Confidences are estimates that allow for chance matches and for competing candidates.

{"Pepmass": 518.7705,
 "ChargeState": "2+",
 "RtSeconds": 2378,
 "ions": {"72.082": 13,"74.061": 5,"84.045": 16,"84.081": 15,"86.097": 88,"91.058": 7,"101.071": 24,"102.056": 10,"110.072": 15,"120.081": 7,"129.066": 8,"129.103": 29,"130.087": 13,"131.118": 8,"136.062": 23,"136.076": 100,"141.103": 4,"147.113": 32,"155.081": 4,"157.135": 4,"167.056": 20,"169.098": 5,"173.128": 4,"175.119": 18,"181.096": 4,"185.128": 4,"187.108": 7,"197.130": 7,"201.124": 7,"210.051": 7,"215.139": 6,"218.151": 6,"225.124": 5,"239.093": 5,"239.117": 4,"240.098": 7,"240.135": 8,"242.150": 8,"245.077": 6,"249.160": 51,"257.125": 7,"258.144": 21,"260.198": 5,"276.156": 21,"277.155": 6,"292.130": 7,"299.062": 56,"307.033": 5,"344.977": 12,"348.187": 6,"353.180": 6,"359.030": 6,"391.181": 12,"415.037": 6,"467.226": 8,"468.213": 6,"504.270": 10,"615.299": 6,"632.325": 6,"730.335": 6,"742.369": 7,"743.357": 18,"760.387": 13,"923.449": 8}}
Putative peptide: LYQQLDEK
ID confidence: 0.99
Mods: none | Monoisotopic mass: 1035.5237 Da | Bonds covered: 7 of 7 | Source protein: Kinesin heavy chain (unc-116, P34540) | Residues: 438-445 | Neutral mass: 1035.526 Da | Order taken from the database: none
Peaks accounted for:
147.113 → y1
276.156 → y2
391.181 → y3
504.270 → y4
632.325 → y5
760.387 → y6
923.449 → y7
277.155 → b2
129.103 → y1-H2O
130.087 → y1-NH3
258.144 → y2-H2O
615.299 → y5-NH3
742.369 → y6-H2O
743.357 → y6-NH3
249.160 → a2
242.150 → internal QL
245.077 → internal DE
257.125 → internal QQ
292.130 → internal YQ
84.045 → imm(E-H2O)
84.081 → imm(K-NH3)
86.097 → imm(L/I)
101.071 → imm(Q)
102.056 → imm(E)
136.076 → imm(Y)

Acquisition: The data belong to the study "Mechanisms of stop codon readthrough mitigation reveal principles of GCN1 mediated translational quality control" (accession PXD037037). Species listed for the study: Caenorhabditis elegans and Homo sapiens. Digested with trypsin. The fragmentation method was HCD, and the measurements were made on Q Exactive HF.